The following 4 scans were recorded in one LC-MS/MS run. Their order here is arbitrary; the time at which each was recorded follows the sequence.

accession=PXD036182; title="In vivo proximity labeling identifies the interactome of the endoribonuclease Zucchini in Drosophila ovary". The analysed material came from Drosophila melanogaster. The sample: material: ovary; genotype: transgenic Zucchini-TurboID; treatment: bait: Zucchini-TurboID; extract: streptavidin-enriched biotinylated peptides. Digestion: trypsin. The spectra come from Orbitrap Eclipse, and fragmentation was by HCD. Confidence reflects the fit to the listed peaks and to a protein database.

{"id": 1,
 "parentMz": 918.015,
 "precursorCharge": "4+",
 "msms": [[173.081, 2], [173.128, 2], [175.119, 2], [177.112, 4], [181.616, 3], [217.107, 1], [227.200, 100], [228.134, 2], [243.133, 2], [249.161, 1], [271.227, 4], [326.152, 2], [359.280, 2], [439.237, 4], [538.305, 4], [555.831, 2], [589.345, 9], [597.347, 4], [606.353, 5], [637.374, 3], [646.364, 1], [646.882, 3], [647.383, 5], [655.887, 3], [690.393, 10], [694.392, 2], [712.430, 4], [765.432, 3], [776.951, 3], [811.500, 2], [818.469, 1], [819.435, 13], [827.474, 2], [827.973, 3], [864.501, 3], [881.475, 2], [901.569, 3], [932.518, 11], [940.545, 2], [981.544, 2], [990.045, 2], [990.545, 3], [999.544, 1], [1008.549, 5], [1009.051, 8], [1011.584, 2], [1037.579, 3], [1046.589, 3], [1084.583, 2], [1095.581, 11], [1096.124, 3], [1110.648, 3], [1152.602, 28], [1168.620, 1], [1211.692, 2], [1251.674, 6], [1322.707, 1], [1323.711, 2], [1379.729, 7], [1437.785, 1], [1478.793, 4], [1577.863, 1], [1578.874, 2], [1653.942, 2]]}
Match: INKKEVVEAVTVLETPPMIVVGAVGYIETPFGLR
Certainty: 0.99
Lower-ranked matches: n/a
What each peak is:
mz,ion
175.119,y1
589.345,y5
690.393,y6
819.435,y7
932.518,y8
1095.581,y9
1152.602,y10
1251.674,y11
1322.707,y12
1379.729,y13
1478.793,y14
1577.863,y15
1008.549,y19++
228.134,b2
712.430,b6
811.500,b7
940.545,b8
1011.584,b9
1110.648,b10
555.831,b10++
1211.692,b11
606.353,b11++
655.887,b12++
776.951,b14++
1653.942,b15
827.474,b15++
990.045,b18++
1046.589,b19++
1096.124,b20++
999.544,y19-H2O++
597.347,b11-H2O++
646.882,b12-H2O++
818.469,b15-H2O++
1037.579,b19-H2O++
243.133,int LE
326.152,int PPM
439.237,int PPMI
538.305,int PPMIV
637.374,int PPMIVV
827.973,b15++ isotope
990.545,b18++ isotope
1009.051,y19++ isotope
1323.711,y12 isotope
1578.874,y15 isotope
Elution time: 94.7 minutes

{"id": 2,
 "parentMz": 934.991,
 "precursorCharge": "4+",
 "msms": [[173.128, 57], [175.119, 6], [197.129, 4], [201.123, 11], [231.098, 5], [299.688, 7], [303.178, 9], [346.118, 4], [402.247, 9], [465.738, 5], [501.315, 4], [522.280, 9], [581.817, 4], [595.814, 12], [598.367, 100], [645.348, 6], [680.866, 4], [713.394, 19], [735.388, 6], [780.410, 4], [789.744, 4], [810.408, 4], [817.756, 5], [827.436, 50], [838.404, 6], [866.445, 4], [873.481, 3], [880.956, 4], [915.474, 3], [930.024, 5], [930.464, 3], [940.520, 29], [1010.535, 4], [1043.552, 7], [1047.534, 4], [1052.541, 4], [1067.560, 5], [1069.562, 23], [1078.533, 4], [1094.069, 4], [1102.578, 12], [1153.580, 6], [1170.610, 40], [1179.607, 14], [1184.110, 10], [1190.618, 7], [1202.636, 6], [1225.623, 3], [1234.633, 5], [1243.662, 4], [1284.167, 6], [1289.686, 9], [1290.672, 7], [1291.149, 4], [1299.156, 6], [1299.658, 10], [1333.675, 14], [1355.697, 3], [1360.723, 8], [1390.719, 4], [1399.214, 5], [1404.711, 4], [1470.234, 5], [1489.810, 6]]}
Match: SIPGLTERFELFVAKKEIC[+57.0215]NAYTELNDPVVQR
Certainty: 0.99
Lower-ranked matches: n/a
What each peak is:
mz,ion
175.119,y1
303.178,y2
402.247,y3
501.315,y4
598.367,y5
299.688,y5++
713.394,y6
827.436,y7
940.520,y8
1069.562,y9
1170.610,y10
1333.675,y11
1404.711,y12
1179.607,y30+++
201.123,b2
1243.662,b11
1489.810,b13
1202.636,b21++
1284.167,b22++
1399.214,b24++
810.408,y7-NH3
1052.541,y9-NH3
1153.580,y10-NH3
173.128,a2
197.129,int PV
231.098,int TE
346.118,int C[+57.0215]NA
Elution time: 55.8 minutes

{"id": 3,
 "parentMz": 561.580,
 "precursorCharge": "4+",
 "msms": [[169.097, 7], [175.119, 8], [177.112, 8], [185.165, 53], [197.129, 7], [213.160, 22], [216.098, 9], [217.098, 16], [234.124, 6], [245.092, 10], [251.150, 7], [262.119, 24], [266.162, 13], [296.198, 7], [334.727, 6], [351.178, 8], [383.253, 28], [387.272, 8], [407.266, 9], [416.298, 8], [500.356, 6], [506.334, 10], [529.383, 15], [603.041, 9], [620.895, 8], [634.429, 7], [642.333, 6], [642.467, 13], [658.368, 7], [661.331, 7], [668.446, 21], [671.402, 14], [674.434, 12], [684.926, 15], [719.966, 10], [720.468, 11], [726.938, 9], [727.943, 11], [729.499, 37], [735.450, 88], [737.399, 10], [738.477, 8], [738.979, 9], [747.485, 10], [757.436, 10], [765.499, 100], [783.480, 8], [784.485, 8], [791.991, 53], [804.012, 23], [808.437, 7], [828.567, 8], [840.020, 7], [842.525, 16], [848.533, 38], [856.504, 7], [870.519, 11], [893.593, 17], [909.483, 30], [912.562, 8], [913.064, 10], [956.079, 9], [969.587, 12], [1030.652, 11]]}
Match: FNASQLITQRQQVSLLIRK
Certainty: 0.99
Lower-ranked matches: n/a
What each peak is:
mz,ion
416.298,y3
529.383,y4
642.467,y5
729.499,y6
828.567,y7
620.895,y10++
684.926,y11++
735.450,y12++
791.991,y13++
848.533,y14++
912.562,y15++
956.079,y16++
262.119,b2
661.331,b6
726.938,y12-NH3++
783.480,y13-NH3++
840.020,y14-NH3++
245.092,b2-NH3
234.124,a2
913.064,y15++ isotope
Another precursor seems to contribute: VLVNHPPLVVKPAPVVLHKPPAIVLR, charge 5, m/z 561.36; its peaks: y1 175.119, b2 213.160, y3 387.272, y4 500.356, y6 668.446, b7 757.436, y7 765.499, b8 870.519, y8 893.593, b9 969.587, y9 1030.652
Elution time: 38.0 minutes

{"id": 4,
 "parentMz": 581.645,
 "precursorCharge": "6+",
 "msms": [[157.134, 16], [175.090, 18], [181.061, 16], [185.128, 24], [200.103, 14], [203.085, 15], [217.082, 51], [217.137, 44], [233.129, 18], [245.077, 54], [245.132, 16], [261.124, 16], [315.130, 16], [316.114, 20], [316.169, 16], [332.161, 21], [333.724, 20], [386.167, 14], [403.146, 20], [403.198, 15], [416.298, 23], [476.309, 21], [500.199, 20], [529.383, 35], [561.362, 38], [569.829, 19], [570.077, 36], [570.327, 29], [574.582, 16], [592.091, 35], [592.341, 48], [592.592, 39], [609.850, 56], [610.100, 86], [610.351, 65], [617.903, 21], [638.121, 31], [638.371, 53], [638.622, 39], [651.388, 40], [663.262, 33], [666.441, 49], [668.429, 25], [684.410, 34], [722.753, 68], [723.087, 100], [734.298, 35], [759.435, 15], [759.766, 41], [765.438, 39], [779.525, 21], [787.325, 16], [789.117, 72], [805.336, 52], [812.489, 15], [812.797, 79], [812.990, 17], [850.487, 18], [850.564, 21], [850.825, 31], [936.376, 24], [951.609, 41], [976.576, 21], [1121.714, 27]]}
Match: DEASPYAAMLAAQDVAEKC[+57.0215]KTLGITALHIKLR
Certainty: 0.99
Lower-ranked matches: n/a
What each peak is:
mz,ion
416.298,y3
529.383,y4
666.441,y5
333.724,y5++
779.525,y6
850.564,y7
951.609,y8
476.309,y8++
1121.714,y10
561.362,y10++
617.903,y11++
668.429,y12++
812.489,y14++
976.576,y17++
651.388,y17+++
684.410,y18+++
722.753,y19+++
765.438,y20+++
789.117,y21+++
812.797,y22+++
850.487,y23+++
245.077,b2
316.114,b3
403.146,b4
500.199,b5
663.262,b6
734.298,b7
805.336,b8
936.376,b9
787.325,b8-H2O
217.082,a2
157.134,int LA-CO
175.090,int AM-CO
185.128,int LA
200.103,int AQ
203.085,int AM
217.137,int ML-CO
233.129,int PY-CO
245.132,int ML
261.124,int PY
315.130,int AQD
316.169,int AML
332.161,int PYA
386.167,int AAQD
403.198,int PYAA
723.087,y19+++ isotope
812.990,y14++ isotope
850.825,y23+++ isotope
Elution time: 54.8 minutes